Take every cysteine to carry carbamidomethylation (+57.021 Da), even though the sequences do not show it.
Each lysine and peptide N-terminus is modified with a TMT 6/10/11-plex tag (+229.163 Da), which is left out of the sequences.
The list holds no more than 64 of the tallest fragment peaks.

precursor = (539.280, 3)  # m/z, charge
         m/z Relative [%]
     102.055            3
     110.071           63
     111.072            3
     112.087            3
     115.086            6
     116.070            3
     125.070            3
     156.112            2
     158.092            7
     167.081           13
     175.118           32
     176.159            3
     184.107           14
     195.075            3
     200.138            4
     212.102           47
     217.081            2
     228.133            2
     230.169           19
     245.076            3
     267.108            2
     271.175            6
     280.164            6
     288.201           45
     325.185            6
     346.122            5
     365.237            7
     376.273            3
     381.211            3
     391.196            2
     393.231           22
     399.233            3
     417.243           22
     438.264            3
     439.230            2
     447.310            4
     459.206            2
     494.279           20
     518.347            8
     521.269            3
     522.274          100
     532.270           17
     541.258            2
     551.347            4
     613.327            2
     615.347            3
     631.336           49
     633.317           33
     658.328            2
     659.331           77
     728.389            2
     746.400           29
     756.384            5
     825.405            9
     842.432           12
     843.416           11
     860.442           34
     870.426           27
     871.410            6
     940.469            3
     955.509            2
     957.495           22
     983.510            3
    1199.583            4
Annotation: 175.118 = y1 +R, 288.201 = y2 +I, 417.243 = y3 +E, 532.270 = y4 +D, 633.317 = y5 +T, 746.400 = y6 +L, 860.442 = y7 +N, 957.495 = y8 +P, 393.231 = b1 +Y, 522.274 = b2 +E, 659.331 = b3 +H, 756.384 = b4 +P, 870.426 = b5 +N, 983.510 = b6 +L, 1199.583 = b8 +TD, 158.092 = y1-NH3, 271.175 = y2-NH3, 399.233 = y3-H2O, 728.389 = y6-H2O, 842.432 = y7-H2O, 843.416 = y7-NH3, 940.469 = y8-NH3, 365.237 = a1, 494.279 = a2, 631.336 = a3, 955.509 = a6, 184.107 = internal-PN-CO, 200.138 = internal-NL-CO, 212.102 = internal-PN, 217.081 = internal-TD, 228.133 = internal-NL, 245.076 = internal-DE, 267.108 = internal-EH, 325.185 = internal-PNL, 346.122 = internal-TDE, 459.206 = internal-LTDE, 541.258 = internal-PNLTD, 102.055 = immonium E, 110.071 = immonium H, 112.087 = immonium R-NH3, 230.169 = whole tag
Best hit: YEHPNLTDEIR
Certainty: confident, 99%
Could also be: none close
Monoisotopic mass: 1614.8205 Da
Intensity explained: 89%
Bond coverage: 10 of 10
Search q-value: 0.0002
From protein: Glycogen [starch] synthase (NEMVEDRAFT_v1g164483, A7RZD4)
Position in protein: 611-621
Neutral mass: 1614.818 Da
Order not shown by the fragments: none

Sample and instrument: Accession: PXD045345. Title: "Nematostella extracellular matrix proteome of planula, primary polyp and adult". Sample source (organism): Nematostella vectensis. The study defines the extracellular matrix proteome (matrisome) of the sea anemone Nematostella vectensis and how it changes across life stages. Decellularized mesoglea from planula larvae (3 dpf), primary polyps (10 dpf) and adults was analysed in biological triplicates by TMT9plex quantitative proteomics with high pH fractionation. Digestion enzyme: trypsin. Measured on Q Exactive.